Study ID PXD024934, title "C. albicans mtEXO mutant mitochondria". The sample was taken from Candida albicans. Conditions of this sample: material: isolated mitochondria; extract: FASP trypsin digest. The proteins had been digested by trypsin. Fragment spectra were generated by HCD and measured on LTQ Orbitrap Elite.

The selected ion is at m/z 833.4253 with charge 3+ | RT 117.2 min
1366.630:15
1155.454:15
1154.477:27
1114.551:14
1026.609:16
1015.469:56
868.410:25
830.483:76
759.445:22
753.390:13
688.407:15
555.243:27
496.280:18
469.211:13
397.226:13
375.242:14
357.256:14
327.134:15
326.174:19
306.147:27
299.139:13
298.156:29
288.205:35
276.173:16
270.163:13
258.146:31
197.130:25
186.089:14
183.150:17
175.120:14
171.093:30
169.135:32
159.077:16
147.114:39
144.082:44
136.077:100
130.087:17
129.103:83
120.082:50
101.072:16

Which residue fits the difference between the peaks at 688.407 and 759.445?
Measured gap 71.038 versus residue mass 71.037: a match to alanine (A).

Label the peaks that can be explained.
| m/z | ion |
|---|---|
| 147.114 | y1 +K |
| 496.280 | y4 +SYV |
| 753.390 | y6 +QE |
| 868.410 | y7 +D |
| 1114.551 | y9 +VF |
| 276.173 | b2 +KF |
| 375.242 | b3 +V |
| 688.407 | b6 +VDV |
| 759.445 | b7 +A |
| 830.483 | b8 +A |
| 1026.609 | b10 +PV |
| 129.103 | y1-H2O |
| 130.087 | y1-NH3 |
| 169.135 | PV-CO internal |
| 197.130 | PV internal |
| 326.174 | PVE internal |
| 555.243 | PVEND internal |
| 101.072 | immonium Q |
| 120.082 | immonium F |
| 136.077 | immonium Y |

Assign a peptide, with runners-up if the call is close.
KFVVDVAAPVENDVFDQESYVK
How sure: 0.99